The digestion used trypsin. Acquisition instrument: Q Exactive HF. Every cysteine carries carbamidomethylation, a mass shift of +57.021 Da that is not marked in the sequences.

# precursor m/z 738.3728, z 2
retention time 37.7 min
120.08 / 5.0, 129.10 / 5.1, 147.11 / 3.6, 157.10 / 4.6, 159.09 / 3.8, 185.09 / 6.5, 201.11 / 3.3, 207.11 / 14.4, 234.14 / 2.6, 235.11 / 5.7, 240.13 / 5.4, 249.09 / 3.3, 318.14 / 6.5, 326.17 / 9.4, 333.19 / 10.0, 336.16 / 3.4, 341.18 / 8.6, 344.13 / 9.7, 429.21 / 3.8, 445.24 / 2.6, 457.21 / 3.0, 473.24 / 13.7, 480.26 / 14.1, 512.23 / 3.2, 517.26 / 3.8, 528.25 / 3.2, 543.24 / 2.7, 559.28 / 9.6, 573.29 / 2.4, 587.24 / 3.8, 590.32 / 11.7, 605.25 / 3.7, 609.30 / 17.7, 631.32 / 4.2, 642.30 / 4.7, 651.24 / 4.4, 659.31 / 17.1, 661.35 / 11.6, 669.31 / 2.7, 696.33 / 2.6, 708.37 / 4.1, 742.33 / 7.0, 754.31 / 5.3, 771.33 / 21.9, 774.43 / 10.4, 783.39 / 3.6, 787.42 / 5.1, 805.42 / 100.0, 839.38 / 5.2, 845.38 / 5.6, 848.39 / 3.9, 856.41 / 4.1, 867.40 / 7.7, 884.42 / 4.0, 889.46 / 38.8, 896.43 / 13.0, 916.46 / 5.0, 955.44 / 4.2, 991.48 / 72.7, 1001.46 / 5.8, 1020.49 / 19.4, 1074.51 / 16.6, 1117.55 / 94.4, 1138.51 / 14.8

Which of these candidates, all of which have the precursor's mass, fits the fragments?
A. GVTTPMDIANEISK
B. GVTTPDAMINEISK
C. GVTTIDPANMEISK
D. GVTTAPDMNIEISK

Answer: A (GVTTPMDIANEISK). How many b and y ions match? 10 for A, 8 for B, 6 for C and 6 for D.

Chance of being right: 99%
Interpreted peaks:
147.11: y1
234.14: y2
590.32: y5
661.35: y6
774.43: y7
889.46: y8
1020.49: y9
1117.55: y10
559.28: y10²⁺
157.10: b2
573.29: y5-NH3
240.13: b3-H2O
341.18: b4-H2O
129.10: a2
344.13: int. PMD
457.21: int. PMDI
528.25: int. PMDIA